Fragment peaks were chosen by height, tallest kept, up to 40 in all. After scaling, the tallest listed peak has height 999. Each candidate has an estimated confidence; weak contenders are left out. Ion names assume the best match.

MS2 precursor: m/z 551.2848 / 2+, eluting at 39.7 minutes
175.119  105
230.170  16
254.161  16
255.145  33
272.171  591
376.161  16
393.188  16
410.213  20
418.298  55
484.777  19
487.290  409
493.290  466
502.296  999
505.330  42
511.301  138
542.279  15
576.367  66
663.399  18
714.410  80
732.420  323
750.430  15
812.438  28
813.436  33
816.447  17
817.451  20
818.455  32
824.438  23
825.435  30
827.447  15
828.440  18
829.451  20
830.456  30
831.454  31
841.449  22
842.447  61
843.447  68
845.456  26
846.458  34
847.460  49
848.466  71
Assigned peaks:
* 175.119 = y1
* 254.161 = y2-H2O
* 255.145 = y2-NH3
* 272.171 = y2
* 418.298 = b1
* 502.296 = parent-H3PO4^2
* 505.330 = b2
* 542.279 = parent-H2O^2
* 576.367 = b3
* 663.399 = b4
* 732.420 = b5-H3PO4
Best candidate: [TMTpro]-ISASS[Phospho]PR
Assignment confidence: 80%
Other contenders: [TMTpro]-LSASS[Phospho]PR (confidence 20%)
These differ only by I and L, which have the same mass.

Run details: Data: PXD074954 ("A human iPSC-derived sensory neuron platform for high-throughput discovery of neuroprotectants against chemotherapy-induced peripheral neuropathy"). Organism: Homo sapiens. The protease here was trypsin. Acquisition: HCD on Orbitrap Ascend.